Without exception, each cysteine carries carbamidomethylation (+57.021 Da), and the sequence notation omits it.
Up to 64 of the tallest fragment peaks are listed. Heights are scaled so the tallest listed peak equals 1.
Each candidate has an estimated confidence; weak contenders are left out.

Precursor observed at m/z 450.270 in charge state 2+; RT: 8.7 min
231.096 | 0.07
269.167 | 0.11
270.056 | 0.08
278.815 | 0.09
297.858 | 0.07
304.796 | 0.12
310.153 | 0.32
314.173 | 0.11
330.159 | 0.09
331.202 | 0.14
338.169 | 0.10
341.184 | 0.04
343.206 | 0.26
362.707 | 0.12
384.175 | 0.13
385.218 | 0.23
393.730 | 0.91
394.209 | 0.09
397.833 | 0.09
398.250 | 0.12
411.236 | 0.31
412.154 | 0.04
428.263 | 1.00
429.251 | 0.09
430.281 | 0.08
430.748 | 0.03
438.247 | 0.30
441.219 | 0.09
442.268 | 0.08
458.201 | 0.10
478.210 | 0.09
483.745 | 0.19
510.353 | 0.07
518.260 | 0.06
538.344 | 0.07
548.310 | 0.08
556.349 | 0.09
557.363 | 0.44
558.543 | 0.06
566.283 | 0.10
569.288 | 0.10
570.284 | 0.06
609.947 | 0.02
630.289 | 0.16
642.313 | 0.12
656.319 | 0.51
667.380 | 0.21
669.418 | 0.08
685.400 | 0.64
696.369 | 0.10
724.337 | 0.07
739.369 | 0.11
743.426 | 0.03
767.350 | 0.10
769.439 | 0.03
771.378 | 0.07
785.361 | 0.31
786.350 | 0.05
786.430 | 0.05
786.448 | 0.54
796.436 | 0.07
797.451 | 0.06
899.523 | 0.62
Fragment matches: y4 = 428.263, y5 = 556.349, y6 = 685.400, y6++ = 343.206, y7 = 786.448, y7++ = 393.730, y4-NH3 = 411.236, y6-H2O = 667.380, y7-NH3++ = 385.218
Proposed sequence: LTEKPVGR (high)
Molecular formula: C39H70N12O12
Monoisotopic mass: 898.5236 Da
Share of listed intensity explained: 39%
Cleavages seen: 4 of 7
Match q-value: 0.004
Precursor neutral mass: 898.525 Da

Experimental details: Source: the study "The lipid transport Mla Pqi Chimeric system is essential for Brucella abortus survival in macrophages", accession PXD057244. Organism of origin: Brucella abortus. Experimental condition: material: cell lysate; extract: Strep-tag affinity pull-down of MpcA (MagStrep XT beads). Digested with trypsin. Analysis was carried out on timsTOF Pro.